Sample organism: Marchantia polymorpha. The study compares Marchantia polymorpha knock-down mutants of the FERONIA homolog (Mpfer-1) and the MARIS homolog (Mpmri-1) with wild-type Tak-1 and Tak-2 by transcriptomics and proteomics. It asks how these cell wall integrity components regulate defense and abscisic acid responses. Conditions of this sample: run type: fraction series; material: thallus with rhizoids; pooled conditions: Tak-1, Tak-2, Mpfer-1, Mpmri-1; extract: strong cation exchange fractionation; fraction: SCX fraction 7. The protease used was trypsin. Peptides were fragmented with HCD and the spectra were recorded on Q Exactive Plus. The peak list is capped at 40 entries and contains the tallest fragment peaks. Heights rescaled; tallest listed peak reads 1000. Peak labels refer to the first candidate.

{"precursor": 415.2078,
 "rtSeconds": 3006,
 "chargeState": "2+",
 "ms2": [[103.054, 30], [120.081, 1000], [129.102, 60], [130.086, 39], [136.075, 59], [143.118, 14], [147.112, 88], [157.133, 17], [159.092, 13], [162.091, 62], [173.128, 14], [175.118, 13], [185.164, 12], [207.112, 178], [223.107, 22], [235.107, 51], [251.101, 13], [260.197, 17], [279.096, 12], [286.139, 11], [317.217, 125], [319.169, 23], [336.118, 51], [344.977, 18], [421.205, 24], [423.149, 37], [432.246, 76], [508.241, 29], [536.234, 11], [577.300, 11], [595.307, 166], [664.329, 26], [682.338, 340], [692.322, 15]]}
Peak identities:
imm(F) 120.081
y1-H2O 129.102
y1-NH3 130.086
imm(Y) 136.075
y1 147.112
a2 207.112
int(SY-CO) 223.107
b2 235.107
int(SY) 251.101
y2 260.197
int(YD) 279.096
int(DGL) 286.139
y3 317.217
int(YDG) 336.118
int(SYDG) 423.149
y4 432.246
y5-H2O 577.300
y5 595.307
y6-H2O 664.329
y6 682.338
Best hit: FSYDGLK
Confidence: 0.99
Elemental formula: C39H56N8O12 | Theoretical neutral mass: 828.4018 Da | Mass error: -0.9 ppm | Share of listed intensity explained: 89% | Bond coverage: 6 of 6 | Source protein: NADH dehydrogenase [ubiquinone] iron-sulfur protein 1, mitochondrial (AXG93_2423s1290, A0A176VNQ2) | Protein positions: 378-384 | Neutral mass: 828.401 Da | Order not fixed by the main ion series: none